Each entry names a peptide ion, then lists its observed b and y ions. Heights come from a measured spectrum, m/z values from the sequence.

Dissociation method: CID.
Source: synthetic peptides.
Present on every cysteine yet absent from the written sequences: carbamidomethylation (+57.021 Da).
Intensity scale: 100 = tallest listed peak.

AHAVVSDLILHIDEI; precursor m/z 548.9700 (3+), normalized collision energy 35
190.108: 1 b4^2+;
209.103: 1 b2;
261.145: 2 y2;
280.140: 1 b3;
283.158: 1 b6^2+;
340.672: 1 b7^2+;
370.203: 1 y6^2+;
376.171: 1 y3;
379.209: 1 b4;
397.214: 3 b8^2+;
426.745: 3 y7^2+;
453.756: 7 b9^2+;
478.277: 2 b5;
483.287: 9 y8^2+;
489.255: 2 y4;
510.298: 4 b10^2+;
540.800: 7 y9^2+;
565.309: 1 b6;
578.827: 5 b11^2+;
584.316: 1 y10^2+;
626.314: 2 y5;
633.851: 1 y11^2+;
635.369: 4 b12^2+;
680.336: 2 b7;
683.385: 1 y12^2+;
692.883: 15 b13^2+;
739.398: 4 y6;
757.404: 100 b14^2+;
787.433: 1 y14^2+;
793.420: 4 b8;
852.483: 6 y7;
906.504: 1 b9;
965.567: 3 y8;
1019.588: 1 b10;
1167.626: 1 y10

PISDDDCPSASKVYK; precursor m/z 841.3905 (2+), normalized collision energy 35
298.176: 4 b3;
310.176: 10 y2;
409.245: 9 y3;
413.203: 14 b4;
440.250: 1 y8^2+;
520.266: 5 y9^2+;
528.230: 21 b5;
537.340: 5 y4;
577.779: 3 y10^2+;
624.372: 14 y5;
635.293: 7 y11^2+;
637.272: 2 b12^2+;
643.257: 46 b6;
686.806: 9 b13^2+;
692.806: 6 y12^2+;
695.409: 7 y6;
736.322: 100 y13^2+;
768.338: 13 b14^2+;
782.441: 5 y7;
792.864: 11 y14^2+;
803.288: 11 b7;
879.493: 56 y8;
900.340: 1 b8;
987.372: 3 b9;
1039.524: 70 y9;
1058.410: 7 b10;
1145.442: 4 b11;
1154.551: 32 y10;
1269.578: 23 y11;
1273.536: 12 b12;
1372.605: 19 b13;
1384.605: 9 y12;
1471.637: 24 y13;
1535.668: 8 b14;
1584.721: 1 y14

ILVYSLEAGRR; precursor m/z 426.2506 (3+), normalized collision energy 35
166.114: 1 y2^2+;
175.119: 1 y1;
227.175: 11 b2;
230.143: 1 y4^2+;
294.664: 1 y5^2+;
326.244: 2 b3;
331.220: 1 y2;
351.206: 1 y6^2+;
394.722: 2 y7^2+;
459.279: 1 y4;
476.254: 10 y8^2+;
489.307: 1 b4;
525.788: 100 y9^2+;
576.339: 1 b5;
582.330: 12 y10^2+;
588.321: 1 y5;
689.423: 1 b6;
701.405: 1 y6;
818.466: 1 b7;
889.503: 1 b8

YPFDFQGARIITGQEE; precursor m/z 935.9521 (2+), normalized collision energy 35
277.103: 2 y2;
405.162: 3 y3;
408.192: 3 b3;
462.183: 4 y4;
473.254: 1 y8^2+;
523.219: 18 b4;
537.283: 1 y10^2+;
541.756: 2 b9^2+;
563.231: 25 y5;
598.298: 3 b10^2+;
601.312: 2 y11^2+;
654.840: 3 b11^2+;
670.287: 5 b5;
676.315: 11 y6;
705.364: 6 b12^2+;
732.360: 5 y13^2+;
733.875: 2 b13^2+;
789.399: 14 y7;
797.904: 25 b14^2+;
798.346: 28 b6;
805.894: 8 y14^2+;
854.420: 25 y15^2+;
855.367: 3 b7;
862.426: 70 b15^2+;
945.500: 16 y8;
1016.537: 10 y9;
1073.559: 48 y10;
1082.505: 21 b9;
1195.589: 23 b10;
1201.617: 16 y11;
1308.674: 100 b11;
1348.686: 32 y12;
1409.721: 29 b12;
1463.713: 16 y13;
1466.743: 9 b13;
1594.801: 8 b14;
1610.781: 11 y14;
1707.834: 1 y15;
1723.844: 1 b15